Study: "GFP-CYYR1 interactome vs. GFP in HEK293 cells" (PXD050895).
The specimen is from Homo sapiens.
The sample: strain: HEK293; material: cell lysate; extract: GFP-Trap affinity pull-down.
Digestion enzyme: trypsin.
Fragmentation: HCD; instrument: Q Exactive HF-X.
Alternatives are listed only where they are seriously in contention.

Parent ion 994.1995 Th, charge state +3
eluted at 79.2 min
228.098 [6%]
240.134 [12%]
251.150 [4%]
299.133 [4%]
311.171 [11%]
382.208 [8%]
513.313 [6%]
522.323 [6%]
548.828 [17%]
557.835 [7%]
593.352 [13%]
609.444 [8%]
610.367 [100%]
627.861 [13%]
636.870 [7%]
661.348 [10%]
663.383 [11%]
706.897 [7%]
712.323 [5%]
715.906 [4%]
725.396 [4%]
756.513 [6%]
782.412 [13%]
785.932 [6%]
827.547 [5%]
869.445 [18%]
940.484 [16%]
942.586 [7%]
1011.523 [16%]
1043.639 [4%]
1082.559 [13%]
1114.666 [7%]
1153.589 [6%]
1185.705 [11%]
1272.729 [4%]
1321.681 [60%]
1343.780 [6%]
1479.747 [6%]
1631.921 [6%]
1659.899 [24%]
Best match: RLLLLFADTAASASASAPAAAAASGDPGPALR
Confidence: 0.99
Modifications: none; Formula: C130H214N38O42; Calculated monoisotopic mass: 2979.5778 Da; Precursor mass error: -0.4 ppm; Explained intensity: 96%; Residues the ladder does not order: R1-L5, S16-A17, P18-A19, G28-R32
Marked peaks:
- APA internal, 240.134
- APAA internal, 311.171
- PAAAA internal, 382.208
- y5, 513.313
- b9^2+, 522.323
- b10-H2O^2+, 548.828
- b10^2+, 557.835
- b11^2+, 593.352
- b5, 609.444
- y6, 610.367
- b12-H2O^2+, 627.861
- b12^2+, 636.870
- y15^2+, 661.348
- b13-H2O^2+, 663.383
- b14-H2O^2+, 706.897
- b14^2+, 715.906
- y7, 725.396
- b6, 756.513
- y8, 782.412
- b16-H2O^2+, 785.932
- b7, 827.547
- y9, 869.445
- y10, 940.484
- b8, 942.586
- y11, 1011.523
- b9, 1043.639
- y12, 1082.559
- b10, 1114.666
- y13, 1153.589
- b11, 1185.705
- b12, 1272.729
- y15, 1321.681
- b13, 1343.780
- y17, 1479.747
- a17, 1631.921
- b17, 1659.899